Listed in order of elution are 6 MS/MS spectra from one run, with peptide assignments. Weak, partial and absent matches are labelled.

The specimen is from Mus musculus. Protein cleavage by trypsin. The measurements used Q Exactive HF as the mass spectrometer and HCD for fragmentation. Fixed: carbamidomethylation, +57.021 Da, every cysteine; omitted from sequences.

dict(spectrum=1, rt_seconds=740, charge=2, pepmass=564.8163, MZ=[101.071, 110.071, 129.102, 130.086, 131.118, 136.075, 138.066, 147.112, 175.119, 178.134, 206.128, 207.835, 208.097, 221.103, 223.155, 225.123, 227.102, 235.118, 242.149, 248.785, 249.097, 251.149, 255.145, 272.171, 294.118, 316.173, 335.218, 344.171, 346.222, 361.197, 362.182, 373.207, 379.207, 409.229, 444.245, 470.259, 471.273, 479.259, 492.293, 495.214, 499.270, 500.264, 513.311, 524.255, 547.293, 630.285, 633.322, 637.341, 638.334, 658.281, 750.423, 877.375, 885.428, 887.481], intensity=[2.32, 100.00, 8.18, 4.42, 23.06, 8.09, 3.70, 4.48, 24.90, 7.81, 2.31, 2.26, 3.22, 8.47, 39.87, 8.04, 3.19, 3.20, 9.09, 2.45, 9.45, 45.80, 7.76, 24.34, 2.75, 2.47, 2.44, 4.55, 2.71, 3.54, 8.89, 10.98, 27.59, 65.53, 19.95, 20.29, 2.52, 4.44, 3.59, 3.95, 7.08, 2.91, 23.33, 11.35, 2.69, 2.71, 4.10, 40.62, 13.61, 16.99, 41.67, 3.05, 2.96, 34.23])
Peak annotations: 175.119: y1+, 272.171: y2+, 409.229: y3+, 524.255: y4+, 637.341: y5+, 750.423: y6+, 887.481: y7+, 444.245: y7++, 242.149: b2+, 379.207: b3+, 492.293: b4+, 255.145: y2-NH3+, 499.270: y8-H2O++, 225.123: b2-NH3+, 361.197: b3-H2O+, 362.182: b3-NH3+, 223.155: internal HL-CO, 235.118: internal HP, 251.149: internal HL, 479.259: internal HLLD, 101.071: imm Q, 110.071: imm H
Interpretation: LQHLLDHPR
How sure: near certain
Backbone bonds with an ion: 7 of 8

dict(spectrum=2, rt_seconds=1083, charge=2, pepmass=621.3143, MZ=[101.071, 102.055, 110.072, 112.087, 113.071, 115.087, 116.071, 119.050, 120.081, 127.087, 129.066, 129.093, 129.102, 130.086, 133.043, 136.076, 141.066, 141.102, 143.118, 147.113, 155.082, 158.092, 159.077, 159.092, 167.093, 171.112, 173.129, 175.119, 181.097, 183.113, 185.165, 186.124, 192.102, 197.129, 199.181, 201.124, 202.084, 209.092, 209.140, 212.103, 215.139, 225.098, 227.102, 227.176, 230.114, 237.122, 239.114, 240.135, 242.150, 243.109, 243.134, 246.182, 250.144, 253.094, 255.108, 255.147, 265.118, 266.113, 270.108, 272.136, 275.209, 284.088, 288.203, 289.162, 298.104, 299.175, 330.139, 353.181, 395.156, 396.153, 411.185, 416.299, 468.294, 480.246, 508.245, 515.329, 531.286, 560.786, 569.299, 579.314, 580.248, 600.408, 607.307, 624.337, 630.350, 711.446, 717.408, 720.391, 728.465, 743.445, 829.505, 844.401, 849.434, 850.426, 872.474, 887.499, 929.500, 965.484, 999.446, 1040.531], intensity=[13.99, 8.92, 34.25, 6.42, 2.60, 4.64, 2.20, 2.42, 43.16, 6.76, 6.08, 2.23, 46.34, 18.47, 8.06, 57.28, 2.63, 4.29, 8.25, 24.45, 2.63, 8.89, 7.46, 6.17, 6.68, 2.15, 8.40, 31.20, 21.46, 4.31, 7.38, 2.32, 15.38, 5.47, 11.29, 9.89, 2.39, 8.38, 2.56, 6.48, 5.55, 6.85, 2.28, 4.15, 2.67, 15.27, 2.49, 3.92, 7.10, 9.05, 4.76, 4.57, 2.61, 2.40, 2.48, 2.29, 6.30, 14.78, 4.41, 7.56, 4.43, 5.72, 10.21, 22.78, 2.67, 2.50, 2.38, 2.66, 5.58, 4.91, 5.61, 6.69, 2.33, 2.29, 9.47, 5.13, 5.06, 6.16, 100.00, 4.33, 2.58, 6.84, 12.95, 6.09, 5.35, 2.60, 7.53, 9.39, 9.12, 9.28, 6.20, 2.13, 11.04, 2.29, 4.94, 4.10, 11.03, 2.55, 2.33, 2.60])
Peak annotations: none
Interpretation: no peptide assigned

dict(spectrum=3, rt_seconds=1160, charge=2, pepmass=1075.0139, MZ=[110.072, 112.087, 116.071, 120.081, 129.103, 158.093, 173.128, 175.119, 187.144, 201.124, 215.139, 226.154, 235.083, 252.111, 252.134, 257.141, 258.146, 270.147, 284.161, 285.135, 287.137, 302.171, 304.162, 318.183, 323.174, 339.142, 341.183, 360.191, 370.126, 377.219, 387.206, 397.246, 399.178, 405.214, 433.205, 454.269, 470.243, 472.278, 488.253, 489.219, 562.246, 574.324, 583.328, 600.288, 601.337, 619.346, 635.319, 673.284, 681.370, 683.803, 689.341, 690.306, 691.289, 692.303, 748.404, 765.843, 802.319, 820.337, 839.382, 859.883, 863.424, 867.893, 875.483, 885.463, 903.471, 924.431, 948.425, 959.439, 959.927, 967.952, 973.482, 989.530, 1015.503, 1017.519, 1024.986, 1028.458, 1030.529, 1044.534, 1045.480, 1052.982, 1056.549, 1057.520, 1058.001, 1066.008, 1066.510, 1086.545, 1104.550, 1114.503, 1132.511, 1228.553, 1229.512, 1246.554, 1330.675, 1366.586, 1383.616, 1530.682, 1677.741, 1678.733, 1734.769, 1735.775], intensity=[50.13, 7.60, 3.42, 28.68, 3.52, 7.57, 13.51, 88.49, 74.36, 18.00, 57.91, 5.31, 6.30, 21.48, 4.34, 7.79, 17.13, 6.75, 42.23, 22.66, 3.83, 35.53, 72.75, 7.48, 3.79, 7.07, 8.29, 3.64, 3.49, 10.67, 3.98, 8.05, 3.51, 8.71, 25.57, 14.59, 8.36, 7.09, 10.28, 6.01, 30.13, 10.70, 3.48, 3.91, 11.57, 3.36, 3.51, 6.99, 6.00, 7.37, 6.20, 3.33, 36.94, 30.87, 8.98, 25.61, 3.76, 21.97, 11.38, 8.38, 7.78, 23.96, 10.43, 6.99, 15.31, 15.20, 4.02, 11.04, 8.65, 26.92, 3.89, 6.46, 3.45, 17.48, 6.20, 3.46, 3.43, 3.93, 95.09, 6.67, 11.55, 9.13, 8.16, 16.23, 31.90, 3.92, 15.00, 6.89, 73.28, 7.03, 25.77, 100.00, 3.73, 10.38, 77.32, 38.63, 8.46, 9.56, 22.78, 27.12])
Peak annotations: 175.119: y1+, 304.162: y2+, 433.205: y3+, 562.246: y4+, 691.289: y5+, 820.337: y6+, 948.425: y7+, 1045.480: y8+, 1132.511: y9+, 1246.554: y10+, 1383.616: y11+, 692.303: y11++, 1530.682: y12+, 765.843: y12++, 1677.741: y13+, 839.382: y13++, 1734.769: y14+, 867.893: y14++, 924.431: y15++, 967.952: y16++, 215.139: b2+, 302.171: b3+, 472.278: b5+, 619.346: b6+, 903.471: b8+, 1017.519: b9+, 1104.550: b10+, 158.093: y1-NH3+, 287.137: y2-NH3+, 673.284: y5-H2O+, 802.319: y6-H2O+, 1028.458: y8-NH3+, 1114.503: y9-H2O+, 1228.553: y10-H2O+, 1366.586: y11-NH3+, 683.803: y11-NH3++, 959.439: y16-NH3++, 284.161: b3-H2O+, 397.246: b4-H2O+, 454.269: b5-H2O+, 601.337: b6-H2O+, 748.404: b7-H2O+, 885.463: b8-H2O+, 1086.545: b10-H2O+, 187.144: a2+, 875.483: a8+, 1066.008: precursor-H2O++, 1066.510: precursor-NH3++, 173.128: internal LS-CO, 201.124: internal LS, 226.154: internal PK, 252.111: internal HN, 257.141: internal FH-CO, 258.146: internal KE, 285.135: internal FH, 318.183: internal LGF, 339.142: internal HNS, 399.178: internal FHN, 405.214: internal SLGF, 110.072: imm H, 112.087: imm R-NH3, 120.081: imm F, 1678.733: y13+ 13C, 1735.775: y14+ 13C
Interpretation: TLSLGFFHNSPKEEEEER
How sure: near certain
Backbone bonds with an ion: 16 of 17

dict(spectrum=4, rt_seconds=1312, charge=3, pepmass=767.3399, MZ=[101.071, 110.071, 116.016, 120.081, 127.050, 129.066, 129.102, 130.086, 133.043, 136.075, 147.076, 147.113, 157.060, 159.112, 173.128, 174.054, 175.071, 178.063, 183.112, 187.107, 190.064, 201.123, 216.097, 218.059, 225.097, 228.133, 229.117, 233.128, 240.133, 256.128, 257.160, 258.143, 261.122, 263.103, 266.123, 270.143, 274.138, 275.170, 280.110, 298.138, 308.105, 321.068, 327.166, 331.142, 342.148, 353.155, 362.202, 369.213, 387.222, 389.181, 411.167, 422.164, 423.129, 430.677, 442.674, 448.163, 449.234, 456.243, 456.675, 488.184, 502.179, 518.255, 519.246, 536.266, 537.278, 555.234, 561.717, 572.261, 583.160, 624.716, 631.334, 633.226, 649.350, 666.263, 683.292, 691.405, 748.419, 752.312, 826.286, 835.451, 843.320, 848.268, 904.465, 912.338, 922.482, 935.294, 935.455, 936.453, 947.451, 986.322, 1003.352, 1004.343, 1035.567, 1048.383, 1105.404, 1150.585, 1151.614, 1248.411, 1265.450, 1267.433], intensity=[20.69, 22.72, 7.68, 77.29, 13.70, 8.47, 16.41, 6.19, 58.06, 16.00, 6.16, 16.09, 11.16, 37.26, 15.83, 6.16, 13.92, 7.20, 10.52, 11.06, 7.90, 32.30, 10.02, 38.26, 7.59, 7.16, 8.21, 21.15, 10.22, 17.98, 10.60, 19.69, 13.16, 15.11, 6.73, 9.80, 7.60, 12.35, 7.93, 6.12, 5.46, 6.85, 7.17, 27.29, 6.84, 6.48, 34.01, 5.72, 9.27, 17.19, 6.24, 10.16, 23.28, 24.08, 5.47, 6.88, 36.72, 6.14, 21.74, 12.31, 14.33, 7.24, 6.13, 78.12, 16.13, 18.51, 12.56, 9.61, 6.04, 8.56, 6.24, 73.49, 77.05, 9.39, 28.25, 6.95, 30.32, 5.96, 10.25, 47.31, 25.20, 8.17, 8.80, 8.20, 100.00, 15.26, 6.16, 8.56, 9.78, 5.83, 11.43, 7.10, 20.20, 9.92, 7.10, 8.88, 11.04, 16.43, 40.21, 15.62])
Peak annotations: 147.113: y1+, 275.170: y2+, 362.202: y3+, 449.234: y4+, 536.266: y5+, 649.350: y6+, 748.419: y7+, 835.451: y8+, 922.482: y9+, 1035.567: y10+, 1150.585: y11+, 218.059: b2+, 331.142: b3+, 555.234: b5+, 683.292: b6+, 342.148: b6++, 843.320: b7+, 422.164: b7++, 1003.352: b8+, 502.179: b8++, 1265.450: b10+, 633.226: b10++, 129.102: y1-H2O+, 130.086: y1-NH3+, 257.160: y2-H2O+, 258.143: y2-NH3+, 518.255: y5-H2O+, 631.334: y6-H2O+, 904.465: y9-H2O+, 666.263: b6-NH3+, 986.322: b8-NH3+, 1248.411: b10-NH3+, 624.716: b10-NH3++, 133.043: a1+, 190.064: a2+, 147.076: internal SS-CO, 157.060: internal SS-H2O, 159.112: internal SV-CO, 173.128: internal LS-CO, 175.071: internal SS, 183.112: internal LS-H2O, 187.107: internal SV, 201.123: internal LS, 216.097: internal SQ, 225.097: internal SH, 229.117: internal DI, 256.128: internal SSV-H2O, 263.103: internal FD, 266.123: internal HQ, 274.138: internal SSV, 280.110: internal CF-CO, 308.105: internal CF, 321.068: internal CC, 353.155: internal SHQ, 387.222: internal ISSV, 423.129: internal CFD, 583.160: internal CCFD, 101.071: imm Q, 110.071: imm H, 120.081: imm F
Interpretation: CGLSHQCCFDISSVLSSSQK
How sure: near certain
Backbone bonds with an ion: 17 of 19

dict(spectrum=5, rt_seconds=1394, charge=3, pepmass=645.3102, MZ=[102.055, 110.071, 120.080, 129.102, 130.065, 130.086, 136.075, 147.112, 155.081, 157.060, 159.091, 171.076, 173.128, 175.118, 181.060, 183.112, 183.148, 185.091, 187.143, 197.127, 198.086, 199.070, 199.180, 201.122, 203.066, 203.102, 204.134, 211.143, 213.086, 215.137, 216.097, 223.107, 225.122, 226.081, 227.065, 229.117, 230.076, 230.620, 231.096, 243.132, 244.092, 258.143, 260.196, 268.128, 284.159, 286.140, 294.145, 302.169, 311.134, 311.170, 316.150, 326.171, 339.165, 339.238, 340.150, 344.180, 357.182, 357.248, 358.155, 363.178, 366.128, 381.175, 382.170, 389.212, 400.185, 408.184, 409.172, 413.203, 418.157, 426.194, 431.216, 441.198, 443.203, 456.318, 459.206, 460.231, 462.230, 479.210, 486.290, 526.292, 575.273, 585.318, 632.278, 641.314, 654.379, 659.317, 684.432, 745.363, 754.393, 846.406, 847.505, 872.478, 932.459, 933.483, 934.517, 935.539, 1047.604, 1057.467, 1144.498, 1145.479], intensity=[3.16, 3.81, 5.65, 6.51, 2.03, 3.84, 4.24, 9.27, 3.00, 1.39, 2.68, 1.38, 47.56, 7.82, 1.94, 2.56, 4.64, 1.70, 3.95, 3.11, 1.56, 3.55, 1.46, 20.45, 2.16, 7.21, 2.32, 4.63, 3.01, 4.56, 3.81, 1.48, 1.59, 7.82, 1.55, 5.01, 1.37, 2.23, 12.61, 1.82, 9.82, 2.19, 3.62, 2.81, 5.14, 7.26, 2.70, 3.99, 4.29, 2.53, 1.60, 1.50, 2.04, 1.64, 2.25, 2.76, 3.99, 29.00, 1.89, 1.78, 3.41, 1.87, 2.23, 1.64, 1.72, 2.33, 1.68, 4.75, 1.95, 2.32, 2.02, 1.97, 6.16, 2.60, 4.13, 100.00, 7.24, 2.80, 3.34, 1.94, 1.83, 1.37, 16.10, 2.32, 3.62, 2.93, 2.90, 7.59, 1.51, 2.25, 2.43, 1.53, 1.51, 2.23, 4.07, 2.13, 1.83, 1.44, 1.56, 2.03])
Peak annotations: 175.118: y1+, 363.178: y3+, 460.231: y4+, 230.620: y4++, 632.278: y6+, 745.363: y7+, 846.406: y8+, 201.122: b2+, 302.169: b3+, 431.216: b4+, 659.317: b6+, 443.203: y4-NH3+, 1057.467: y10-H2O+, 1144.498: y11-H2O+, 1145.479: y11-NH3+, 183.112: b2-H2O+, 284.159: b3-H2O+, 413.203: b4-H2O+, 526.292: b5-H2O+, 641.314: b6-H2O+, 754.393: b7-H2O+, 173.128: a2+, 155.081: internal PG, 185.091: internal DP-CO, 187.143: internal LT-CO, 197.127: internal LT-H2O, 198.086: internal NT-H2O, 203.066: internal SD, 203.102: internal TE-CO, 213.086: internal DP, 215.137: internal LT, 216.097: internal NT, 225.122: internal EL-H2O, 229.117: internal LD, 230.076: internal DN, 231.096: internal TE, 243.132: internal EL, 286.140: internal LGD, 316.150: internal DLS, 326.171: internal LTE-H2O, 344.180: internal LTE, 418.157: internal SDNT, 459.206: internal TELD, 102.055: imm E
Interpretation: SLTELDLSDNTLGDPGMR
How sure: near certain
Backbone bonds with an ion: 10 of 17

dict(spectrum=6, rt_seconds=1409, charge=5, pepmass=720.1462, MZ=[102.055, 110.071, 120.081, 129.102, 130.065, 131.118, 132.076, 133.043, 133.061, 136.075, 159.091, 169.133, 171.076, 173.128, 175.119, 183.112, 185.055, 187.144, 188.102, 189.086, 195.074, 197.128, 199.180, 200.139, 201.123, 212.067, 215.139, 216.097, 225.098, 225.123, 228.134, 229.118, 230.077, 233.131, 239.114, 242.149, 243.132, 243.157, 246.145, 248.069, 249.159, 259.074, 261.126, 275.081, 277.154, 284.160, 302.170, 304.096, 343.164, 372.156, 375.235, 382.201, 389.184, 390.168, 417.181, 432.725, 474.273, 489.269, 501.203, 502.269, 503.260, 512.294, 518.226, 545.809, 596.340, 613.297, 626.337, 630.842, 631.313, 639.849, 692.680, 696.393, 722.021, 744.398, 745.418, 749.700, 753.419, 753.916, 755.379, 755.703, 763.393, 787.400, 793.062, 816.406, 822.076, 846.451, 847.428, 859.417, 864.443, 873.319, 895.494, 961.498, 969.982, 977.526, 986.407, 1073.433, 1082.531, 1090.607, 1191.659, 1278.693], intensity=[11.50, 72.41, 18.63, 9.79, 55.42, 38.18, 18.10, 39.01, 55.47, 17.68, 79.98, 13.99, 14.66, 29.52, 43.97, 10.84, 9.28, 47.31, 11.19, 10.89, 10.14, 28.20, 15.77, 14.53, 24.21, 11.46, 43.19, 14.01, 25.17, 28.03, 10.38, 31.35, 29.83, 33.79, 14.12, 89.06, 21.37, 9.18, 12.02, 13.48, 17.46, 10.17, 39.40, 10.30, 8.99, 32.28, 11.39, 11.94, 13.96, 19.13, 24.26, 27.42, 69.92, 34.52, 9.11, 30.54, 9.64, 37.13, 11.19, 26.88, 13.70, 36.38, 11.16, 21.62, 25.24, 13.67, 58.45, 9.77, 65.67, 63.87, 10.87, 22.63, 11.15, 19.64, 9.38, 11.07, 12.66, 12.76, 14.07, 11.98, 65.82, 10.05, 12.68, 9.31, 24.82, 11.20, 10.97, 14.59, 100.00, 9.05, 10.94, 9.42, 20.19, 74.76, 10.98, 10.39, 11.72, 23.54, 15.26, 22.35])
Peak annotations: 175.119: y1+, 375.235: y3+, 512.294: y4+, 626.337: y5+, 763.393: y6+, 382.201: y6++, 864.443: y7+, 432.725: y7++, 977.526: y8+, 489.269: y8++, 1090.607: y9+, 545.809: y9++, 1191.659: y10+, 1278.693: y11+, 639.849: y11++, 696.393: y12++, 753.419: y13++, 846.451: y14++, 969.982: y16++, 692.680: y17+++, 793.062: y20+++, 822.076: y21+++, 242.149: b2+, 389.184: b3+, 502.269: b4+, 631.313: b5+, 744.398: b6+, 859.417: b7+, 630.842: y11-H2O++, 225.123: b2-NH3+, 372.156: b3-NH3+, 613.297: b5-H2O+, 474.273: a4+, 171.076: internal TS-H2O, 173.128: internal SL-CO, 183.112: internal SL-H2O, 187.144: internal LT-CO, 189.086: internal TS, 197.128: internal LT-H2O, 200.139: internal NL-CO, 201.123: internal SL, 215.139: internal LT, 225.098: internal SH, 228.134: internal NL, 229.118: internal LD, 230.077: internal DN, 233.131: internal M(ox)L-CO, 239.114: internal TH, 243.132: internal LE, 248.069: internal CS, 261.126: internal M(ox)L, 275.081: internal NC, 284.160: internal SLT-H2O, 302.170: internal SLT, 390.168: internal M(ox)LE, 518.226: internal QM(ox)LE, 102.055: imm E, 110.071: imm H, 133.043: imm C(cam), 159.091: imm W, 753.916: y13++ 13C
Interpretation: LQM(ox)LELDNCSLTSHSCWNLSTILTHNHSLR
How sure: near certain
Backbone bonds with an ion: 23 of 29